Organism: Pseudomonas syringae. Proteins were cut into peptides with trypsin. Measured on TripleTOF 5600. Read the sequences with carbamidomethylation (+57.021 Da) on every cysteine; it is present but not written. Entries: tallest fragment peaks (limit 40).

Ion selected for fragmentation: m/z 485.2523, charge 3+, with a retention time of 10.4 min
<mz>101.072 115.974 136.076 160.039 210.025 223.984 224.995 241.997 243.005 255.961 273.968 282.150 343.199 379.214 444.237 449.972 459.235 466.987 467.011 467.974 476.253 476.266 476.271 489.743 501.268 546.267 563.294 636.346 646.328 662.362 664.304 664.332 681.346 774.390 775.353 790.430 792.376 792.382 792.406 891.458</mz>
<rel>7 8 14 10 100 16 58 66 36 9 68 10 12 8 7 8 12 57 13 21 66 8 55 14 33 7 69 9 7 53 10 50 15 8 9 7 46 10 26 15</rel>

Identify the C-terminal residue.
Arginine, symbol R.

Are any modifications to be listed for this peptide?
No modifications to list.

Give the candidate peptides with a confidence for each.
* KDVTGYQVSPFGR [confident, 99%]

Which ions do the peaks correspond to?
{"Q immonium": 101.072, "Y immonium": 136.076, "y5^2": 282.150, "b3": 343.199, "y3": 379.214, "b4": 444.237, "y4-NH3": 459.235, "y4": 476.266, "b9^2": 489.743, "b5": 501.268, "y5-NH3": 546.267, "y5": 563.294, "b6-H2O": 646.328, "y6": 662.362, "b6": 664.332, "b7-H2O": 774.390, "b7-NH3": 775.353, "y7": 790.430, "b7": 792.382, "b8": 891.458}